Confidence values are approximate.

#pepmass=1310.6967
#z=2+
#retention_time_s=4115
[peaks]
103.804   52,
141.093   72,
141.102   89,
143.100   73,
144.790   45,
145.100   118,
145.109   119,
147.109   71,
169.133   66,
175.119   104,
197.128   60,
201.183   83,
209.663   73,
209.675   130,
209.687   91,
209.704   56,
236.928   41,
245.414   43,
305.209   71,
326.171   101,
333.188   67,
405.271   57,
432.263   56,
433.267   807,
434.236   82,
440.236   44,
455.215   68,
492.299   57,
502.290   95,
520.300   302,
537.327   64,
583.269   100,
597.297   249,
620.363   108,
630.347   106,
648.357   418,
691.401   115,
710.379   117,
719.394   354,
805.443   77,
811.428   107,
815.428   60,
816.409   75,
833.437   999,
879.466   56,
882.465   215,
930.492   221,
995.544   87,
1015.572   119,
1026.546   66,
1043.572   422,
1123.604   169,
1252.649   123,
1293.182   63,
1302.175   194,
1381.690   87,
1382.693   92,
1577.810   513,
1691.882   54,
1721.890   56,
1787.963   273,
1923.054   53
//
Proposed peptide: [+304.2054]-QSQANPLPVEEQIATIYTGTR - secure, 99%
PTMs: an iTRAQ 8-plex tag on the N-terminus; Theoretical neutral mass: 2619.3811 Da; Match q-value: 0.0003; Observed mass: 2619.379 Da
Fragment ions: 169.13: PV-CO internal; 175.12: y1; 197.13: PV internal; 305.21: whole tag; 326.17: PVE internal; 333.19: y3; 405.27: a1; 433.27: b1; 434.24: y4; 502.29: b2-H2O; 520.30: b2; 583.27: PVEEQ internal; 597.30: y5; 620.36: a3; 630.35: b3-H2O; 648.36: b3; 691.40: a4; 710.38: y6; 719.39: b4; 805.44: a5; 811.43: y7; 815.43: b5-H2O; 816.41: b5-NH3; 833.44: b5; 882.47: y8; 930.49: b6; 995.54: y9; 1015.57: a7; 1026.55: b7-NH3; 1043.57: b7; 1123.60: y10; 1252.65: y11; 1302.18: precursor-NH3++; 1381.69: y12; 1382.69: y12 isotope; 1577.81: y14; 1721.89: b13-NH3; 1787.96: y16

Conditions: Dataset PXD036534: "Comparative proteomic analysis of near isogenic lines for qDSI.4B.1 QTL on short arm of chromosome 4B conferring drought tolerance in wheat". Sample species: Triticum aestivum. Recorded for this sample: strain: near-isogenic line pair qDSI.4B.1-8; material: flag leaf; time: 7 days after anthesis; fraction: 8. Protease used: trypsin. Data acquired on Q Exactive HF.